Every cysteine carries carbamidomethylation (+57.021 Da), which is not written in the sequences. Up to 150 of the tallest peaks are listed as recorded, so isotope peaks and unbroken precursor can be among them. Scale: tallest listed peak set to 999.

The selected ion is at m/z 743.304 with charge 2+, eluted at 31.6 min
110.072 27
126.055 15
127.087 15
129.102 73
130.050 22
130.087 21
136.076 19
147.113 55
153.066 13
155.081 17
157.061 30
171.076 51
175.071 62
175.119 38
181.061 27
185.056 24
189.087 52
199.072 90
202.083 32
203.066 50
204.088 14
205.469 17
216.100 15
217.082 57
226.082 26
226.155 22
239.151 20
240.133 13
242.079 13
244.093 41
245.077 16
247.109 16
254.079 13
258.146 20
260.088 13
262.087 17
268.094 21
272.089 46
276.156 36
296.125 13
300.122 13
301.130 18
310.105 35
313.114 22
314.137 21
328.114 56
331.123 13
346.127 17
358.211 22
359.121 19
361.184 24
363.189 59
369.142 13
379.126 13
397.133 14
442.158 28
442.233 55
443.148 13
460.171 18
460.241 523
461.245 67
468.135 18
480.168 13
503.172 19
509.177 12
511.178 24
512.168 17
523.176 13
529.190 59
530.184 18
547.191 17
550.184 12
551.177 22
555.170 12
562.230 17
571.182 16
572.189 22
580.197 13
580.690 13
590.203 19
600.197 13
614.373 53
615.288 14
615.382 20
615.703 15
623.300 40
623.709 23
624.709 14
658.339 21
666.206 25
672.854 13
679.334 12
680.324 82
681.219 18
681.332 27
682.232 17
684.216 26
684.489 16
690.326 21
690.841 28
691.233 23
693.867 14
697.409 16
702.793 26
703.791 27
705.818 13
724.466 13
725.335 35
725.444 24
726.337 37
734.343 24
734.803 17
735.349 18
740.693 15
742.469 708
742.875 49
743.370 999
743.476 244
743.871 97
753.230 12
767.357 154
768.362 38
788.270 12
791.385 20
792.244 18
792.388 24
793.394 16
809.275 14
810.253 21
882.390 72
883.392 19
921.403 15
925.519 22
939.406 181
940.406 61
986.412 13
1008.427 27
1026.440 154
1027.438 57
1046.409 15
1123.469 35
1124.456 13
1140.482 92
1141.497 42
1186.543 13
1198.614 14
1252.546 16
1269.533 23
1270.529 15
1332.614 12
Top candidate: ESENSGDSGYPSEK, very high, 99%
Modified residues: none
Molecular formula: C59H88N16O29
Cleavages seen: 12 of 13
Protein match: Eukaryotic elongation factor 2 kinase (EEF2K, O00418)
Residues: 434-447
Order not fixed by the main ion series: E1-S2
Ion assignments: 460.241 (y4), 939.406 (y9), 767.357 (y7), 1026.440 (y10), 1140.482 (y11), 199.072 (b2-H2O), 680.324 (y6), 129.102 (y1-H2O), 882.390 (y8), 461.245 (y4 isotope), 175.071 (int DS-CO), 940.406 (y9 isotope), 529.190 (b5-H2O), 363.189 (y3), 217.082 (b2), 1027.438 (y10 isotope), 328.114 (b3-H2O), 442.233 (y4-H2O), 147.113 (y1), 189.087 (a2), 203.066 (int DS), 244.093 (int EN), 623.300 (y5), 768.362 (y7 isotope), 276.156 (y2), 202.083 (int NS), 442.158 (b4-H2O), 1008.427 (y10-H2O), 681.332 (y6 isotope), 226.082 (int EN-H2O), 185.056 (int DS-H2O), 1269.533 (y12), 313.114 (int SEN-H2O), 314.137 (int PSE), 130.087 (y1-NH3), 258.146 (y2-H2O), 136.076 (imm Y), 883.392 (y8 isotope), 460.171 (b4), 562.230 (y11-NH3++), 346.127 (b3), 216.100 (int EN-CO), 1270.529 (y12 isotope), 921.403 (y9-H2O), 260.088 (int SGD), 242.079 (int SGD-H2O), 443.148 (b4-NH3), 331.123 (int SEN), 296.125 (int PSE-H2O), 788.270 (b8-H2O)

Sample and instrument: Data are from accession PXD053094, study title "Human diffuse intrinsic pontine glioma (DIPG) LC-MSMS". The specimen is from Homo sapiens. Conditions of this sample: material: anti-Flag immunoprecipitate from whole-cell lysate; extract: Flag affinity pull-down, SDS-PAGE gel bands. Proteolytic enzyme: trypsin. Acquired on Q Exactive HF with HCD.